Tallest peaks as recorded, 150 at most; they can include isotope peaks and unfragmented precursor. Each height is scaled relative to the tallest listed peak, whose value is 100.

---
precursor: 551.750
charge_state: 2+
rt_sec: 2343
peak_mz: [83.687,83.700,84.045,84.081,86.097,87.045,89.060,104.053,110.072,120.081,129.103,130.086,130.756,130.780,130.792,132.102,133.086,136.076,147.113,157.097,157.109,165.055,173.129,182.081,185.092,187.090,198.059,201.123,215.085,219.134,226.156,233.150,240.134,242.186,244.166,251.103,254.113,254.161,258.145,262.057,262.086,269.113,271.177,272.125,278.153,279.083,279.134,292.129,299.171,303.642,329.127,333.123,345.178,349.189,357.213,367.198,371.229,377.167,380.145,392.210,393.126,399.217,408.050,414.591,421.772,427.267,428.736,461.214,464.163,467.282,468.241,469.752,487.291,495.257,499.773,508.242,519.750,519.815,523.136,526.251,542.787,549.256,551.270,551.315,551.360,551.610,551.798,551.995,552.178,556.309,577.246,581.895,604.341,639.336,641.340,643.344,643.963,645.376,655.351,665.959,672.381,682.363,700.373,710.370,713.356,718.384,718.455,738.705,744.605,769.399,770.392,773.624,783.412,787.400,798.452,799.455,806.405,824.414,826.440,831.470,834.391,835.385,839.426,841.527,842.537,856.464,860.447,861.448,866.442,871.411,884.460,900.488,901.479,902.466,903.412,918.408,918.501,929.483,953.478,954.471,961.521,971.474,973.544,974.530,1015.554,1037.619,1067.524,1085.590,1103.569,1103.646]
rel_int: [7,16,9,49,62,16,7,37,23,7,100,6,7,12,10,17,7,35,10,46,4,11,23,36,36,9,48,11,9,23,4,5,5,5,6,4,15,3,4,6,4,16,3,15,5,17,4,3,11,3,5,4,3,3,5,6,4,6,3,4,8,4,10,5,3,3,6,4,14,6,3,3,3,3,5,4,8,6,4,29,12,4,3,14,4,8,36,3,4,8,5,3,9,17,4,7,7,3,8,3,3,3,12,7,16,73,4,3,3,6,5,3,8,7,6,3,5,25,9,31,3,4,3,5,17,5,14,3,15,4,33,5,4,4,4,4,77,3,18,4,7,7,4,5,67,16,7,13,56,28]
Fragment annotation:
182.08: y1 +Y
269.11: y2 +S
526.25: y4 +KE
639.34: y5 +I
710.37: y6 +A
824.41: y7 +N
279.08: b2 +MM[+15.9949]
393.13: b3 +N
464.16: b4 +A
577.25: b5 +I
834.39: b7 +KE
461.21: b8^2 +S
251.10: y2-18
380.15: y3-18
508.24: y4-18
806.41: y7-18
215.09: b2-64
329.13: b3-64
641.34: b6-64
770.39: b7-64
903.41: b8-18
549.26: a5
519.75: prec-64^2
84.05: imm E-18
84.08: imm K-17
86.10: imm L/I
104.05: imm M
136.08: imm Y
Suggested sequence: MM[+15.9949]NAIKESY, 0.65 / M[+15.9949]MNAIKESY, 0.30
Protein's organism: Homo sapiens
Observed mass: 1101.485 Da
Likely interfering peptide: SPSINRQTSI (2+), giving y1 132.10, b2 185.09, y2 219.13, b3 272.13, y5 604.34, b6 655.35, y6 718.38, b7 783.41, y7 831.47, b8 884.46, y8 918.50, y9 1015.55

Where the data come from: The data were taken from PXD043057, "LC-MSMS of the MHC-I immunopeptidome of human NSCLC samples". The sample material stems from Homo sapiens. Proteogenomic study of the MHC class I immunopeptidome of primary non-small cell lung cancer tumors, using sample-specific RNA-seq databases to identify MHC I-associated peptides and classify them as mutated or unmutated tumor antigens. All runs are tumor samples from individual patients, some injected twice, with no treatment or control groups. Sample details: material: lung tumor tissue; clinical group: non-small cell lung carcinoma; extract: MHC class I immunoprecipitation (W6/32), eluted peptides. Proteolytic digestion was not part of the sample preparation. The spectra were recorded on orbitrap.